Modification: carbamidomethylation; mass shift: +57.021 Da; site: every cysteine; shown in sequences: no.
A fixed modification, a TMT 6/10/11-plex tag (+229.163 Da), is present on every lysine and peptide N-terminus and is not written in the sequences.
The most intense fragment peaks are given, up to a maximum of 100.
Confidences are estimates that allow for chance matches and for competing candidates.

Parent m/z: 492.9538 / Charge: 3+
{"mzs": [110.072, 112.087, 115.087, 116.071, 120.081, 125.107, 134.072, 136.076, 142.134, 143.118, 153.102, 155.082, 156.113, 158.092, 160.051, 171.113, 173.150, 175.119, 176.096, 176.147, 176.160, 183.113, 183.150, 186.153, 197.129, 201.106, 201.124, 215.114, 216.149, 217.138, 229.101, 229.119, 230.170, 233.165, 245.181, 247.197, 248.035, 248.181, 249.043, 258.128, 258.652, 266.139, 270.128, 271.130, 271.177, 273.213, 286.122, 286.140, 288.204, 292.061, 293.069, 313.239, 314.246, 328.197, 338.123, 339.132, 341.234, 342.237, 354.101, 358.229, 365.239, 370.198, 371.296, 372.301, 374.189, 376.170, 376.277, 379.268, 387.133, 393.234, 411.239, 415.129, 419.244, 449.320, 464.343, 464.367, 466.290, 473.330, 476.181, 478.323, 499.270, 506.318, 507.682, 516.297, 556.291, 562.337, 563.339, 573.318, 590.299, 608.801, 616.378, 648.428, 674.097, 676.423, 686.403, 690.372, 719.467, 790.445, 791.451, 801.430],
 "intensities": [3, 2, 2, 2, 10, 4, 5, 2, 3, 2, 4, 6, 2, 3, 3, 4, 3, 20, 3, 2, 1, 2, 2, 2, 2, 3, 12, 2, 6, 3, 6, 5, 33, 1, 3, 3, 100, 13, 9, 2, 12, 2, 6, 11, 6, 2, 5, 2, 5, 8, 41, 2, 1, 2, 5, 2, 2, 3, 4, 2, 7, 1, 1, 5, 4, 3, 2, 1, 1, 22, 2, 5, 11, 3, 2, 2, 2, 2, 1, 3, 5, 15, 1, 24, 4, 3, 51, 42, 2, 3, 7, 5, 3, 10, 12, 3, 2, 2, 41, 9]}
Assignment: YLGIDLGPMIR (99%)
Chemical formula: C65[13C]4H114N15[15N]O17S
Precursor error: +1.5 ppm
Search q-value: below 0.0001
Residues the ladder does not order: none
Fragment annotation: [(112.09, "imm. R-NH3"), (136.08, "imm. Y"), (143.12, "internal LG-CO"), (155.08, "internal GP"), (158.09, "y1-NH3"), (171.11, "internal LG"), (175.12, "y1"), (201.11, "internal PM-CO"), (201.12, "internal ID-CO"), (229.10, "internal PM"), (229.12, "internal ID"), (230.17, "whole tag"), (258.65, "y4^2"), (271.18, "y2-NH3"), (286.12, "internal GPM"), (286.14, "internal GID"), (288.20, "y2"), (365.24, "a1"), (393.23, "b1"), (419.24, "y3"), (478.32, "a2"), (499.27, "y4-NH3"), (506.32, "b2"), (516.30, "y4"), (556.29, "y5-NH3"), (563.34, "b3"), (573.32, "y5"), (648.43, "a4"), (676.42, "b4"), (686.40, "y6"), (791.45, "b5"), (801.43, "y7")]

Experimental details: Taxon: Synechococcus elongatus PCC 7942 = FACHB-805. The proteins had been digested by trypsin.